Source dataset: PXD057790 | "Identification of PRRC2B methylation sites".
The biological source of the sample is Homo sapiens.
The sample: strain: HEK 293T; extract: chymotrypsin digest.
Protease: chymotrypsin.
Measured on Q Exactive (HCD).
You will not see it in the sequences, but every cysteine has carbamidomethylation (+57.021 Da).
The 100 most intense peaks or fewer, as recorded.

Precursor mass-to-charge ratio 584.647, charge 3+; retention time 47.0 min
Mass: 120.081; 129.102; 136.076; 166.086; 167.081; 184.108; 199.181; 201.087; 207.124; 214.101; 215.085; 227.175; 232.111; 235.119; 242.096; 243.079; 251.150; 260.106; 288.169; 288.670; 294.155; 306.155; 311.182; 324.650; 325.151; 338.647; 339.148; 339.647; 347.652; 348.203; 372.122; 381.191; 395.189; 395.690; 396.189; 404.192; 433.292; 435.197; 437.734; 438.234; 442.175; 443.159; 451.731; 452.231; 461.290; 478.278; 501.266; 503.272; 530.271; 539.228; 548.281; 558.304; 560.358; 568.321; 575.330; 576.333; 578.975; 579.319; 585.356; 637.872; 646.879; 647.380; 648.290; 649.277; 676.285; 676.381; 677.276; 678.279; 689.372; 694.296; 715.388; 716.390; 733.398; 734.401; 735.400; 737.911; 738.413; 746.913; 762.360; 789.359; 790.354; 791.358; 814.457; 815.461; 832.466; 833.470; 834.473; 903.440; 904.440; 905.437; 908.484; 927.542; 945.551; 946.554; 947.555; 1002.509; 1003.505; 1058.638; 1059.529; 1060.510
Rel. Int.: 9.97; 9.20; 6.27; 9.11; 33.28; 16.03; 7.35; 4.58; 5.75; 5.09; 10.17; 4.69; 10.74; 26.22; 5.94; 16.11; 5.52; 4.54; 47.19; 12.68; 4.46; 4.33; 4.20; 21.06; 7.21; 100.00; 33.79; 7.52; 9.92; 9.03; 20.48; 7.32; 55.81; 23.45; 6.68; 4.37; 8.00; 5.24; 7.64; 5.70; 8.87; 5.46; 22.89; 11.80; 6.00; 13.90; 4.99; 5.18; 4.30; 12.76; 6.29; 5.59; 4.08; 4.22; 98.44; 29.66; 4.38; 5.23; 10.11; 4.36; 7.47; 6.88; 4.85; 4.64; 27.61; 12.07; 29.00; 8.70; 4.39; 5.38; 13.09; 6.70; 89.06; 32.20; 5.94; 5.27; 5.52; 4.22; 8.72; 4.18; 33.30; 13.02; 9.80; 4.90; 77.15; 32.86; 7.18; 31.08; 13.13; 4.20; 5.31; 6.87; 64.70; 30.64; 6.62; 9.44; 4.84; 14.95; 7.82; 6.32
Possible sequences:
1) QMEAPHIIVGTPGRVF (confidence 99%)
Backbone bonds with an ion: 10 of 15; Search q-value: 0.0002; From protein: Eukaryotic initiation factor 4A-I (EIF4A1, P60842); Location: 148-163; Residues whose order the peaks leave open: Q1-M2, E3-A4, P5-H6, G13-V15
Annotated peaks:
imm. F: 120.081
y1: 166.086
int(II-CO): 199.181
int(EA): 201.087
int(PH-CO): 207.124
int(II): 227.175
a2: 232.111
int(PH): 235.119
b2-H2O: 242.096
b2-NH3: 243.079
int(HI): 251.150
b2: 260.106
y5++: 288.169
y5++ M+1: 288.670
int(APH): 306.155
int(PGR): 311.182
b6-H2O++: 338.647
b6-H2O++ M+1: 339.148
b6-H2O++ M+2: 339.647
b6++: 347.652
int(PHI): 348.203
b3-NH3: 372.122
b7-H2O++: 395.189
b7-H2O++ M+1: 395.690
b7-H2O++ M+2: 396.189
b7++: 404.192
int(EAPH): 435.197
b4-H2O: 442.175
b4-NH3: 443.159
b8-H2O++: 451.731
b8-H2O++ M+1: 452.231
int(PHII): 461.290
y4: 478.278
b9-H2O++: 501.266
b10-NH3++: 530.271
b5-H2O: 539.228
y5-NH3: 558.304
int(PHIIV): 560.358
y5: 575.330
y5 M+1: 576.333
y12-H2O++: 637.872
y12++: 646.879
y12++ M+1: 647.380
b6-H2O: 676.285
y6: 676.381
b6-NH3: 677.276
b6-NH3 M+1: 678.279
b6: 694.296
y7-H2O: 715.388
y7-H2O M+1: 716.390
y7: 733.398
y7 M+1: 734.401
y7 M+2: 735.400
y14-H2O++: 737.911
y14-NH3++: 738.413
y14++: 746.913
b7-NH3: 790.354
b7-NH3 M+1: 791.358
y8-H2O: 814.457
y8-H2O M+1: 815.461
y8: 832.466
y8 M+1: 833.470
y8 M+2: 834.473
b8-NH3: 903.440
b8-NH3 M+1: 904.440
b8-NH3 M+2: 905.437
y9-H2O: 927.542
y9: 945.551
y9 M+1: 946.554
y9 M+2: 947.555
b9-NH3: 1002.509
b9-NH3 M+1: 1003.505
y10: 1058.638
b10-NH3: 1059.529